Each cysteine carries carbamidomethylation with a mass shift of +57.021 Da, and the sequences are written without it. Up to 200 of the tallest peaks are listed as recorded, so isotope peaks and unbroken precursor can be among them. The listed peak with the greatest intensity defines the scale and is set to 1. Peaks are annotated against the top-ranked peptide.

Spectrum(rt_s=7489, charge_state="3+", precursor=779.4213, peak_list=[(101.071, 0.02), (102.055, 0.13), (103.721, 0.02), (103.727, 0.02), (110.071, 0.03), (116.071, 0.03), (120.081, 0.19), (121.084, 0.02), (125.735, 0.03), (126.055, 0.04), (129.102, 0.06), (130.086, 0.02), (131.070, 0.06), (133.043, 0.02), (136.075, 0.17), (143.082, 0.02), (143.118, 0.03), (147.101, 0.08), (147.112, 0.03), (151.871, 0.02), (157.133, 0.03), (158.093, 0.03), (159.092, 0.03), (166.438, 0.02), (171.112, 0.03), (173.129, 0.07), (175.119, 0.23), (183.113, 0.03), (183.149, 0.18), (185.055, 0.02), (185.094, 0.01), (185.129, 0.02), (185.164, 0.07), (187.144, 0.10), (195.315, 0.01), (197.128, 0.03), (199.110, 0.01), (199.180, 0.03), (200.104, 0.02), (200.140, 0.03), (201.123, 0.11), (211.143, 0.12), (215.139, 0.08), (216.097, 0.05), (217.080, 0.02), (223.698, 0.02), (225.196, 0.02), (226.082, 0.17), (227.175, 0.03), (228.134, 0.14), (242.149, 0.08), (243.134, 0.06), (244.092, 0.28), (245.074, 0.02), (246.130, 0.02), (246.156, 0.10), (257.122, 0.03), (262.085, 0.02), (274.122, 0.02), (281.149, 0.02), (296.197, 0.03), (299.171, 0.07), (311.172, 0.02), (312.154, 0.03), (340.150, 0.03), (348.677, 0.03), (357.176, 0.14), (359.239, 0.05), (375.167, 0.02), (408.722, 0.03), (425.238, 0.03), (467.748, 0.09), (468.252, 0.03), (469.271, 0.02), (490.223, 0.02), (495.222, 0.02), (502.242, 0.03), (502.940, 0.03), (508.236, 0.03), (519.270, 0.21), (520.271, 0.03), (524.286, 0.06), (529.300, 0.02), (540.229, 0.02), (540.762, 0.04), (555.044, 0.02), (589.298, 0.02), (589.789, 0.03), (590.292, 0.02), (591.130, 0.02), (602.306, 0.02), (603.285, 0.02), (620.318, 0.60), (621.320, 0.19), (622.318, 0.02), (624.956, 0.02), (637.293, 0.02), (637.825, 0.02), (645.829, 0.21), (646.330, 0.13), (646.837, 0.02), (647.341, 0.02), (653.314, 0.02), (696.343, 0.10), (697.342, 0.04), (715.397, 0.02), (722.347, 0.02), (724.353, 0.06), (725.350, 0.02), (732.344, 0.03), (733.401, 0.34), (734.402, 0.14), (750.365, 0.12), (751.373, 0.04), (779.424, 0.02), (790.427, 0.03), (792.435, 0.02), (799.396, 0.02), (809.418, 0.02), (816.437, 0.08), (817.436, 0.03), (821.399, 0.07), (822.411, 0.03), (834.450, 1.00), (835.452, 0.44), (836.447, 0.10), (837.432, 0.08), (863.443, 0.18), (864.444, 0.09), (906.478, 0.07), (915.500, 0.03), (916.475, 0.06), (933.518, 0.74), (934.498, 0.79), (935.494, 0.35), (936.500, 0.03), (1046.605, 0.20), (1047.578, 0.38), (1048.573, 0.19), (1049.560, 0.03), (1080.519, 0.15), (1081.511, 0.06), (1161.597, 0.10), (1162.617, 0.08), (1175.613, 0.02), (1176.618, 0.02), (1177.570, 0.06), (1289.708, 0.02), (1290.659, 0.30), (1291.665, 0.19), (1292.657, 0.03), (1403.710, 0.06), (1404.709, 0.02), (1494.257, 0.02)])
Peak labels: 175.119 y1 +R, 246.156 y2 +A, 359.239 y3 +L, 519.270 y4 +C, 620.318 y5 +T, 733.401 y6 +L, 834.450 y7 +T, 933.518 y8 +V, 1046.605 y9 +L, 211.143 b2 +LP, 750.365 b7, 863.443 b8 +L, 934.498 b9 +A, 1047.578 b10 +L, 1290.659 b12 +NE, 158.093 y1-NH3, 502.242 y4-NH3, 602.306 y5-H2O, 603.285 y5-NH3, 715.397 y6-H2O, 816.437 y7-H2O, 408.722 y7-H2O(2+), 915.500 y8-H2O, 916.475 b9-H2O, 183.149 a2, 835.452 a8, 779.424 prec(3+), 157.133 LA-CO internal, 173.129 VT-CO internal, 183.113 VT-H2O internal, 185.129 LA internal, 187.144 TL-CO internal, 197.128 TL-H2O internal, 200.140 LN-CO internal, 201.123 VT internal, 215.139 TL internal, 216.097 NE-CO internal, 217.080 SE internal, 226.082 NE-H2O internal, 228.134 LN internal, 243.134 EL internal, 244.092 NE internal, 262.085 TC internal, 274.122 CL internal, 299.171 ALN internal, 357.176 LNE internal, 375.167 LTC internal, 508.236 PPPSE internal, 540.229 PPSEE internal, 653.314 PPSEEL internal, 102.055 immonium E, 133.043 immonium C(cam), 520.271 y4 iso1, 621.320 y5 iso1, 622.318 y5 iso2, 734.402 y6 iso1, 751.373 b7 iso1, 817.436 y7-H2O iso1, 864.444 b8 iso1, 935.494 b9 iso1, 936.500 b9 iso2, 1048.573 b10 iso1, 1291.665 b12 iso1
Proposed sequence: LPPPSEELALNELVTLTCLAR [0.99]
Formula: C103H174N26O33S; Calculated mass: 2335.2457 Da; Cleavages seen: 14 of 20; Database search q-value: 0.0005; Neutral mass: 2335.242 Da; Order not fixed by the main ion series: L1-P2, P3-E7, N11-E12

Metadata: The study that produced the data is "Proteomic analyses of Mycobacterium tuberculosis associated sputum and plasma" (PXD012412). The study covers Mycobacterium tuberculosis and Homo sapiens. Proteomic survey of sputum and blood plasma from people with active tuberculosis, latent tuberculosis and healthy individuals, aiming to find biomarkers that distinguish infection outcomes. For digestion, trypsin was used. The spectra come from Q Exactive, and fragmentation was by HCD.